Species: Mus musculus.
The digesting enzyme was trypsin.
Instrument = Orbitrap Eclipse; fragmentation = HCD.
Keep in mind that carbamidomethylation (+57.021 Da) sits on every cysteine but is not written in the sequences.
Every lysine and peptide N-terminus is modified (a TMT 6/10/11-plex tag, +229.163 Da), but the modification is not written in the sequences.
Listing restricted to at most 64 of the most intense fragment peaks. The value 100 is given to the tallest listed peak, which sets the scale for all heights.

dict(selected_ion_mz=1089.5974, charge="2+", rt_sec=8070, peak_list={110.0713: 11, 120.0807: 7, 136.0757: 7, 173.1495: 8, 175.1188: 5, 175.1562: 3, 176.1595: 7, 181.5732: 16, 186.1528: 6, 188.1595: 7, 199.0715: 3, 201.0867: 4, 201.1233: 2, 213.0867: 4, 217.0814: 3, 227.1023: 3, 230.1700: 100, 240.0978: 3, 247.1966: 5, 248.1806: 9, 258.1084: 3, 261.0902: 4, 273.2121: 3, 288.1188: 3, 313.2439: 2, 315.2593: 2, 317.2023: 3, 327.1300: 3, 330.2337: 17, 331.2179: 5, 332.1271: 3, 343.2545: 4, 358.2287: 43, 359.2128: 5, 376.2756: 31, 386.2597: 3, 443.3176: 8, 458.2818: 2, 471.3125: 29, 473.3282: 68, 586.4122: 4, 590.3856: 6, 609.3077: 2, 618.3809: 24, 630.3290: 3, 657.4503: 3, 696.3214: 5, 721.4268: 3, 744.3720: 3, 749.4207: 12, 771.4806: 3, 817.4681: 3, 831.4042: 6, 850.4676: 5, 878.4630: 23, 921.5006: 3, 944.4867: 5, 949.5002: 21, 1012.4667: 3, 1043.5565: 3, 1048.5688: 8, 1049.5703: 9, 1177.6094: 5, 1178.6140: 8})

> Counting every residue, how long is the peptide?
15 residues.

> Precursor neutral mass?
2177.180 Da, which is the difference m/z − 1.00728 multiplied by 2.

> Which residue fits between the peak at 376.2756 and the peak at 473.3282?
The gap comes to 97.0526. The residue that fits is proline (P), residue mass 97.0528.

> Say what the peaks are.
y1 +K 376.28
y2 +P 473.33
y3 +L 586.41
y4 +A 657.45
b1 +Q 358.23
b2 +L 471.31
b3 +F 618.38
b4 +M 749.42
b5 +E 878.46
b6 +A 949.50
b7 +V 1048.57
b8 +E 1177.61
a1 330.23
a2 443.32
a3 590.39
a4 721.43
a5 850.47
a6 921.50
internal SE-H2O 199.07
internal EA 201.09
internal SE 217.08
internal EQ-H2O 240.10
internal EQ 258.11
internal ME 261.09
internal SEA 288.12
internal MEA 332.13
F immonium 120.08
cleaved tag 230.17
b7 isotope 1049.57

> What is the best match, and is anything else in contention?
* QLFMEAVEQSEALPK 99%

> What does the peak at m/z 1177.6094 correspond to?
Identity of m/z 1177.6094: b8 - the first 8 residues (QLFMEAVE), charge 1+.

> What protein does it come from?
Transport and Golgi organization 2 homolog (Tango2, P54797), residues 172 to 186.